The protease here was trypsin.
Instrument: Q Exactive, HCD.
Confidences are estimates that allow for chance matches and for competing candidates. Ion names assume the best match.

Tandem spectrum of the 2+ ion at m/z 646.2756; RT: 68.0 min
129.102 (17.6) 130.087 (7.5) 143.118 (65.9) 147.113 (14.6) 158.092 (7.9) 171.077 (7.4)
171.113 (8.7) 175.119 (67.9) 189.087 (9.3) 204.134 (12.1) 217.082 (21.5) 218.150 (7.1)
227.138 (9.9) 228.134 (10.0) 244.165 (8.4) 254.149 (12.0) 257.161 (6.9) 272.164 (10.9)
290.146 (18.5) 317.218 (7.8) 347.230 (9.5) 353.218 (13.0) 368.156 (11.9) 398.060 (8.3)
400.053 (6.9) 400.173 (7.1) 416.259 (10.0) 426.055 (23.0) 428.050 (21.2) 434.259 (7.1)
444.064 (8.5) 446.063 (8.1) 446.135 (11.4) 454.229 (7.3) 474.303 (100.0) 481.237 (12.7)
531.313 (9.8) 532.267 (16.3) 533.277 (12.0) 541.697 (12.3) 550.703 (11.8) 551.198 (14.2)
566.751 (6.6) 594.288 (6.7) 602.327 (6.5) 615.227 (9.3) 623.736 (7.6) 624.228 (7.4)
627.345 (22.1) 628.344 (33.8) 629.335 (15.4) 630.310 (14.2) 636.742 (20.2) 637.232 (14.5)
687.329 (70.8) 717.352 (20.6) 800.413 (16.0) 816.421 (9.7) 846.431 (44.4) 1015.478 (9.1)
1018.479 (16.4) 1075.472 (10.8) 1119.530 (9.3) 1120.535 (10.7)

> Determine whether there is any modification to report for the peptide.
Yes, namely formylation on S3 and carbamidomethylation on C4.

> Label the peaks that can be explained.
147.113 (y1), 218.150 (y2), 630.310 (y6), 687.329 (y7), 800.413 (y8), 1075.472 (y10), 217.082 (b2), 129.102 (y1-H2O), 130.087 (y1-NH3), 189.087 (a2)

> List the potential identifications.
#1 TDS(fo)C(cam)IGPDAEAK (confidence 0.90)

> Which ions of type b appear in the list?
b2.

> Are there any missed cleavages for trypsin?
No missed sites.

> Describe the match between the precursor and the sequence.
The calculated m/z comes out at 646.2772, for an error of -2.4 ppm.